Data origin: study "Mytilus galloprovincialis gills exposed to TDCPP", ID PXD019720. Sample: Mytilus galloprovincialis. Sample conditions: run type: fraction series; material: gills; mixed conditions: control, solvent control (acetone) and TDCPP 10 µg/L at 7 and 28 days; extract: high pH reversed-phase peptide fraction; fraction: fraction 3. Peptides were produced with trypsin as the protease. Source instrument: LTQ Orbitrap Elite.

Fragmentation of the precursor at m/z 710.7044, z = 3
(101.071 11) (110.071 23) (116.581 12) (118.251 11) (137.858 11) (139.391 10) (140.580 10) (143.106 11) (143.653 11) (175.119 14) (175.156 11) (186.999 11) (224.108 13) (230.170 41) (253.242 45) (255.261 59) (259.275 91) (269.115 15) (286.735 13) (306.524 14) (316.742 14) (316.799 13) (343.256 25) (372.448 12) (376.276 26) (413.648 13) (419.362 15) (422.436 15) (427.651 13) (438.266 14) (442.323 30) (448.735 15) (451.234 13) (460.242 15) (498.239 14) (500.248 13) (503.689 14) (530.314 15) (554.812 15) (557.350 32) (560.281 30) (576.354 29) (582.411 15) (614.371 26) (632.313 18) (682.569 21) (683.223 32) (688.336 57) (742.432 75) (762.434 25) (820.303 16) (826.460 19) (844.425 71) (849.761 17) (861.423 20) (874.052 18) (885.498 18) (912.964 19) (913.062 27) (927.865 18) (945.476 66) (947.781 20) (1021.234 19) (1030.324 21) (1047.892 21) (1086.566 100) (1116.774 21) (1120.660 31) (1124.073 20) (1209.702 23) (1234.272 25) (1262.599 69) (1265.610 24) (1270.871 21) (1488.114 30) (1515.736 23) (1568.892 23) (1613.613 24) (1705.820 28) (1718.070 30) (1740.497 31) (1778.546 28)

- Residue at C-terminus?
  Arginine (R)

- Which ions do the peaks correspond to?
  y1 +R 175.119; y6 560.281; y8 +GA 688.336; y10 +GV 844.425; y11 +T 945.476; b1 +(tmt)-I 343.256; b2 +V 442.323; b3 +N(deam) 557.350; b4 +G 614.371; b5 +Q 742.432; b8 +TQD 1086.566; b6-NH3 826.460; Q immonium 101.071; whole tag 230.170

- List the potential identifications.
  (tmt)-IVN(deam)GQTQDVTGVGAPGSGSR, 99%

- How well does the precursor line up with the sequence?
  We calculate m/z 710.7045, so the error is -0.1 ppm.

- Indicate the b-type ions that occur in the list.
  b1, b2, b3, b4, b5 and b8.

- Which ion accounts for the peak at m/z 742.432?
  At m/z 742.432 the ion is b5, which denotes the first 5 residues (IVNGQ), charge 1+.